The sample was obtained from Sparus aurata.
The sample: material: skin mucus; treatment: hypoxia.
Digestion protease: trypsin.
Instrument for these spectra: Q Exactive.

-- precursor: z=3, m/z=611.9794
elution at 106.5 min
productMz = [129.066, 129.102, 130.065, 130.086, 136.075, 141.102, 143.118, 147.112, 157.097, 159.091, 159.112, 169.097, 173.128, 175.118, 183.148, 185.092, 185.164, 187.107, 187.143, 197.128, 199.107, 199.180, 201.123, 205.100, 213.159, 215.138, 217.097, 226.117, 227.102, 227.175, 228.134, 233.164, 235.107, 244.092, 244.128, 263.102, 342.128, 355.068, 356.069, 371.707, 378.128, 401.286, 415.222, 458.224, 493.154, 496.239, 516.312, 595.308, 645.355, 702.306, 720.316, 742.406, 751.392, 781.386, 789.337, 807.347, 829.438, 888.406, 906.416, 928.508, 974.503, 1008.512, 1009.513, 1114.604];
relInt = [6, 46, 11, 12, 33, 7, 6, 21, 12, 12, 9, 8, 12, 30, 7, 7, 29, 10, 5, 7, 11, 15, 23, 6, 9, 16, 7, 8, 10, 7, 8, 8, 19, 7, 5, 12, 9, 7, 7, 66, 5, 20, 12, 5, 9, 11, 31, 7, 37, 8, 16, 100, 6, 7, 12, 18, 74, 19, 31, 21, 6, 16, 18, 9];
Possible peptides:
- FDDDKVSVVSPEDILR: very strong
Chemical formula: C80H128N20O29 | Mass error: +0.4 ppm | From protein: Ubiquitin carboxyl-terminal hydrolase (USP14, A0A671Y160) | Position in protein: 449-464
Explained peaks:
m/z 157.097: internal-SP-CO
m/z 159.112: internal-VS-CO
m/z 169.097: internal-VS-H2O
m/z 175.118: y1
m/z 185.092: internal-SP
m/z 187.107: internal-VS
m/z 199.107: internal-PE-CO
m/z 199.180: internal-IL-CO
m/z 227.102: internal-PE
m/z 227.175: internal-IL
m/z 235.107: a2
m/z 244.128: internal-DK
m/z 263.102: b2
m/z 342.128: internal-PED
m/z 371.707: y6²⁺
m/z 378.128: b3
m/z 401.286: y3
m/z 415.222: y7²⁺
m/z 458.224: internal-DDKV
m/z 493.154: b4
m/z 516.312: y4
m/z 645.355: y5
m/z 702.306: b6-H2O
m/z 720.316: b6
m/z 742.406: y6
m/z 789.337: b7-H2O
m/z 807.347: b7
m/z 829.438: y7
m/z 888.406: b8-H2O
m/z 906.416: b8
m/z 928.508: y8
m/z 1114.604: y10